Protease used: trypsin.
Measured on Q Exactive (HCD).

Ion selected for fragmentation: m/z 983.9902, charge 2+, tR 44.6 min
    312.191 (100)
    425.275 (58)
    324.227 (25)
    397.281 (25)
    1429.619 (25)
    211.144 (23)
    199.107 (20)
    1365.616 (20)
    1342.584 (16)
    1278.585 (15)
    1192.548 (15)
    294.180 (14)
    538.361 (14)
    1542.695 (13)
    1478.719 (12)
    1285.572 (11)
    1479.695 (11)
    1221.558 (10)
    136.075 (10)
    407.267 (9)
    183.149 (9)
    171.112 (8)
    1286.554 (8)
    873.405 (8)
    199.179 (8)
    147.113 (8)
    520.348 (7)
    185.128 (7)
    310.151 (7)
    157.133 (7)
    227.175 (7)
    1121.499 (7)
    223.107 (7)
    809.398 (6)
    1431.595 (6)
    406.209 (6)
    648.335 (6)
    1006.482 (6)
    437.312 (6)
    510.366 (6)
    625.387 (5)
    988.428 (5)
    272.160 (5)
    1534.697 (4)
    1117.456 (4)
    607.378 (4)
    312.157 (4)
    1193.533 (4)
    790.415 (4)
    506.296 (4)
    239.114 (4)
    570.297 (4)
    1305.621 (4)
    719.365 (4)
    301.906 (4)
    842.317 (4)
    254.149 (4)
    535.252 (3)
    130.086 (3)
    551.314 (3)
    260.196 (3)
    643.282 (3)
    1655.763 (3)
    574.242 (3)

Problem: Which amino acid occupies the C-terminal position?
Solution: K (lysine).

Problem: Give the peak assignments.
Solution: 130.086 y1-NH3+, 136.075 Y immonium, 147.113 y1+, 171.112 a2+, 183.149 int. PL-CO, 199.107 b2+, 199.179 int. LI-CO, 211.144 int. PL, 227.175 int. LI, 260.196 y2+, 294.180 b3-H2O+, 312.191 b3+, 324.227 int. PLI, 397.281 a4+, 407.267 b4-H2O+, 425.275 b4+, 437.312 int. PLII, 506.296 y4-CH4SO+, 510.366 a5+, 520.348 b5-H2O+, 538.361 b5+, 570.297 y4+, 607.378 b6-H2O+, 625.387 b6+, 643.282 y11++, 809.398 y7-CH4SO+, 873.405 y7+, 988.428 y8+, 1117.456 y9+, 1221.558 y11-CH4SO+, 1278.585 y12-CH4SO+, 1285.572 y11+, 1342.584 y12+, 1365.616 y13-CH4SO+, 1429.619 y13+, 1542.695 y14+, 1655.763 y15+

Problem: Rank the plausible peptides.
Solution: TPLIISGPAEDSSEM[Oxidation]YIK (almost certain, 99%)